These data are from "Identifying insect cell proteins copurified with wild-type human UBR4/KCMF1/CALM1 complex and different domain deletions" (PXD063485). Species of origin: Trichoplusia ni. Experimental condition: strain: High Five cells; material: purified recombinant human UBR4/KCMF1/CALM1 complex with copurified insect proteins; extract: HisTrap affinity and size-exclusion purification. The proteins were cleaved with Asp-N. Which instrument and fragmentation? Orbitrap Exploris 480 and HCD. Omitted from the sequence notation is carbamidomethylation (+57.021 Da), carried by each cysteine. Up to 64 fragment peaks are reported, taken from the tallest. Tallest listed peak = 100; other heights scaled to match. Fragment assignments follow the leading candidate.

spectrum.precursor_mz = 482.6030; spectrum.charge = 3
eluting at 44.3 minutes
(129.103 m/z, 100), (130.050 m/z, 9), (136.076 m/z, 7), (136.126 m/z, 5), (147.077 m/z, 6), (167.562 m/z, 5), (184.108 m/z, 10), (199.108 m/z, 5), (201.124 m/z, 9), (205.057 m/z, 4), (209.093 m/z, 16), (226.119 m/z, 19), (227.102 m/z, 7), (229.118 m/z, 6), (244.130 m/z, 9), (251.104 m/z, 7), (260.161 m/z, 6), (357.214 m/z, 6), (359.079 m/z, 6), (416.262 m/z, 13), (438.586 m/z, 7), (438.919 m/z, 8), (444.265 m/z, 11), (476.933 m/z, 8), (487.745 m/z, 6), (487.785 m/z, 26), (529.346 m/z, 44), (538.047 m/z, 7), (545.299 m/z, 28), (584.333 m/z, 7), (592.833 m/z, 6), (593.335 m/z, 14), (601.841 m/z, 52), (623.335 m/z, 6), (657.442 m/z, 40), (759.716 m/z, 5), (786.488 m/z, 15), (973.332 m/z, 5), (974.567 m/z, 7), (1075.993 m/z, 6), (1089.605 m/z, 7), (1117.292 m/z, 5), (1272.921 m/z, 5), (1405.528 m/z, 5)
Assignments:
130.050 y_1-NH3+
147.077 y_1+
201.124 internal ID-CO
226.119 b_2-H2O+
227.102 b_2-NH3+
229.118 internal ID
244.130 b_2+
260.161 y_2+
357.214 b_3+
416.262 y_3+
444.265 y_7++
476.933 precursor-NH3+++
487.785 y_8++
529.346 y_4+
545.299 y_9++
592.833 y_10-H2O++
593.335 y_10-NH3++
601.841 y_10++
657.442 y_5+
786.488 y_6+
974.567 y_8+
Top candidate: DKIDSTEKLRLQ
Confidence: secure, 99%
Chemical formula: C61H108N18O22
Backbone bonds with an ion: 10 of 11
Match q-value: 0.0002
Taxon: Trichoplusia ni
Observed mass: 1444.787 Da
Stretches of unproven order: D1-K2